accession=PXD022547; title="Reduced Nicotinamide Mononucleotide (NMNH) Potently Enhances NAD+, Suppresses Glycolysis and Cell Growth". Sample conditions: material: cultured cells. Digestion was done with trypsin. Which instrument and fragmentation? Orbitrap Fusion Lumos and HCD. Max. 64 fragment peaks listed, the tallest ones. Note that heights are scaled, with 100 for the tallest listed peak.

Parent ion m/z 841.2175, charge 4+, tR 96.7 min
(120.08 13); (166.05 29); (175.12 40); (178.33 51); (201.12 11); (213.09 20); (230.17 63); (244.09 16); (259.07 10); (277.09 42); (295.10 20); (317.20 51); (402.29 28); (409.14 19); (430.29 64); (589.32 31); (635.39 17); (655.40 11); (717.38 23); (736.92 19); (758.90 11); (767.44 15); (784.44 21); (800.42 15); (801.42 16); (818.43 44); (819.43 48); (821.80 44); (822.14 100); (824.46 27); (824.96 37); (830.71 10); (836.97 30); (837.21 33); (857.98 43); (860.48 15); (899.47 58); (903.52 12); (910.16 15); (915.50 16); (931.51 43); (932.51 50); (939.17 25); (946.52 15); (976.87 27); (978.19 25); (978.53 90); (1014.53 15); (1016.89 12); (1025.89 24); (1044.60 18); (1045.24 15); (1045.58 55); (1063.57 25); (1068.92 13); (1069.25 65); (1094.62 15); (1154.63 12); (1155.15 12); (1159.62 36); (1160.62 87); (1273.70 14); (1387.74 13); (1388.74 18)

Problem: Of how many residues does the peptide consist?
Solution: 23 residues in total.

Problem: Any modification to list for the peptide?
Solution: Yes, it carries a TMT 6/10/11-plex tag on the N-terminus, a TMT 6/10/11-plex tag on K10 and a TMT 6/10/11-plex tag on K15.

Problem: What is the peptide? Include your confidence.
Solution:
1. [TMT6plex]-SLPGAEDYIK[TMT6plex]DLETK[TMT6plex]SYESLFIR (0.99)

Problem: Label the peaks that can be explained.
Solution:
imm. F	120.08
y1	175.12
intact tag	230.17
b1	317.20
a2	402.29
b2	430.29
y5	635.39
b5	655.40
y10(2+)	736.92
y15(3+)	767.44
b6	784.44
y16(3+)	821.80
y16(3+)+i	822.14
b11(2+)	824.46
b11(2+)+i	824.96
prec-NH3(4+)	836.97
prec-NH3(4+)+i	837.21
y12(2+)	857.98
b7	899.47
y13(2+)	915.50
y21(3+)	978.19
y8	1014.53
Probably co-isolated: [TMT6plex]-MLDQTLLDLNEM[Oxidation] (2+), giving y1 166.05, y2 295.10, y3 409.14, b3 589.32, b4 717.38, b5 818.43, b6 931.51, b7 1044.60, b8 1159.62